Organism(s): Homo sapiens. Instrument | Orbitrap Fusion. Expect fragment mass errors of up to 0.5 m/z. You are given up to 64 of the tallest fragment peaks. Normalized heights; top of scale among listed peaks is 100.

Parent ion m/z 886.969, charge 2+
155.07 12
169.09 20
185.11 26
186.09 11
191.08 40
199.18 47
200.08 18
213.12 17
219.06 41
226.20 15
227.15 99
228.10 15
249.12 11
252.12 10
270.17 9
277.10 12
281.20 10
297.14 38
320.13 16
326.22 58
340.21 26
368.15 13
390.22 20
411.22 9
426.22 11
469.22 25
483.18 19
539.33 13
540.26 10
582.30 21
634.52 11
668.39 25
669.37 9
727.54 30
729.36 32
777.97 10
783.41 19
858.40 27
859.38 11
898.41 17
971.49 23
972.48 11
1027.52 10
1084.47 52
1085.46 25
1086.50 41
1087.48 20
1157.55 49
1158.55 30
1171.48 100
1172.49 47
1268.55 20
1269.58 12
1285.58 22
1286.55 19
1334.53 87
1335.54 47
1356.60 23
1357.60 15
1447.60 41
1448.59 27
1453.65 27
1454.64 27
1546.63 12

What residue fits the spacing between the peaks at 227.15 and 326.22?
The step is 99.07; valine (V) has residue mass 99.07 and matches it.

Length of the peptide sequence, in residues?
15 amino acid residues.

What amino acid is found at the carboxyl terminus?
R, that is, arginine.

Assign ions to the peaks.
185.11: y1 | 426.22: y3 | 539.33: y4 | 668.39: y5 | 783.41: y6 | 898.41: y7 | 1027.52: y8 | 1084.47: y9 | 1171.48: y10 | 1334.53: y11 | 1447.60: y12 | 1546.63: y13 | 227.15: b2 | 326.22: b3 | 199.18: a2 | 411.22: a4 | 669.37: y5 M+1 | 1085.46: y9 M+1 | 1172.49: y10 M+1 | 1335.54: y11 M+1 | 1448.59: y12 M+1

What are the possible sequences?
1) LLVLYSGEDDELLQR(+10)	very high